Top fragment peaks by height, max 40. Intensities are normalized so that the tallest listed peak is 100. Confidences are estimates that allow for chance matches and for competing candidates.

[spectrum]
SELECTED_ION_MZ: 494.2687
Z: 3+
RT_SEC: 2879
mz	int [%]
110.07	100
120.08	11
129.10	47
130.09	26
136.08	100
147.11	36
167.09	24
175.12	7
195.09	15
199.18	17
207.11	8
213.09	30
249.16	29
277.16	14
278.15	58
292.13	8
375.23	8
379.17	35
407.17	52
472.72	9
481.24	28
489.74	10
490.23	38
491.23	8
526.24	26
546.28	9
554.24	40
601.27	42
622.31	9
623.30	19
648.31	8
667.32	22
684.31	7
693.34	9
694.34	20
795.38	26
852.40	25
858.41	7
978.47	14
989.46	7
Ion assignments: 147.11: y1, 978.47: y10, 489.74: y10^2, 546.28: y11^2, 277.16: b2, 129.10: y1-H2O, 130.09: y1-NH3, 249.16: a2, 110.07: immonium H, 136.08: immonium Y
Suggested sequence: YLIIGTAGHVDHGK [90%]
Modifications: none
Chemical formula: C67H105N19O19
Calculated monoisotopic mass: 1479.7834 Da
Source protein: Selenocysteine-specific elongation factor (selB, A0A857DKB7)
Neutral mass: 1479.784 Da
Residues the ladder does not order: Y1-L2, G5-G13

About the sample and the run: The sample comes from Dehalobacter restrictus. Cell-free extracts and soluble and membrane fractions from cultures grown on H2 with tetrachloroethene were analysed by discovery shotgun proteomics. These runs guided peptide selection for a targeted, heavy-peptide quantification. Peptides were generated by digestion with trypsin. Fragmentation was carried out by HCD, with Orbitrap Exploris 480 as the instrument.